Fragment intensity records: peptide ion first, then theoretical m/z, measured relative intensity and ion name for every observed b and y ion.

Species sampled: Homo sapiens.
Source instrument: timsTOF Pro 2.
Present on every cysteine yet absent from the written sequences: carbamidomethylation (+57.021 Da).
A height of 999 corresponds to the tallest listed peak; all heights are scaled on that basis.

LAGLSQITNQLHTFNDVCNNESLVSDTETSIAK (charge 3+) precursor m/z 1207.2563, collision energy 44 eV
<peaks>
570.325 : 504 b6+
749.404 : 666 y7+
951.463 : 747 y9+
1050.531 : 999 y10+
1163.615 : 675 y11+
1250.647 : 396 y12+
</peaks>

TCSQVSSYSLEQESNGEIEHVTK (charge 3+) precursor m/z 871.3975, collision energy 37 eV
<peaks>
349.118 : 999 b3+
477.176 : 490 b4+
750.352 : 767 y13++
850.410 : 702 y15++
912.479 : 342 y8+
1018.974 : 316 y18++
1068.508 : 580 y19++
1113.553 : 303 y10+
1256.069 : 735 y22++
</peaks>

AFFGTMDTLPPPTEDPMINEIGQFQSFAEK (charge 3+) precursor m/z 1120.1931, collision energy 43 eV
<peaks>
276.155 : 355 y2+
494.261 : 942 y4+
524.250 : 324 b5+
577.796 : 891 y10++
581.293 : 834 y5+
709.352 : 232 y6+
770.318 : 443 b7+
856.420 : 376 y7+
869.927 : 808 y15++
871.365 : 293 b8+
927.441 : 386 y16++
984.450 : 999 b9+
984.479 : 247 y8+
1041.500 : 453 y9+
1042.486 : 572 y18++
1081.502 : 500 b10+
1188.065 : 304 y21++
1283.627 : 293 y11+
1397.670 : 330 y12+
</peaks>

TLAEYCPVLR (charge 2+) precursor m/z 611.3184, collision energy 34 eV
<peaks>
288.203 : 973 y2+
484.324 : 728 y4+
644.355 : 999 y5+
807.418 : 541 y6+
936.461 : 593 y7+
1007.498 : 735 y8+
1120.582 : 509 y9+
</peaks>

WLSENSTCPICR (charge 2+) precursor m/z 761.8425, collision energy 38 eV
<peaks>
300.171 : 239 b2+
335.150 : 619 y2+
387.203 : 823 b3+
516.245 : 781 b4+
545.286 : 253 y4+
705.317 : 999 y5+
717.320 : 929 b6+
806.365 : 429 y6+
818.368 : 443 b7+
893.397 : 619 y7+
978.399 : 661 b8+
1007.440 : 668 y8+
1188.535 : 380 b10+
1223.514 : 556 y10+
</peaks>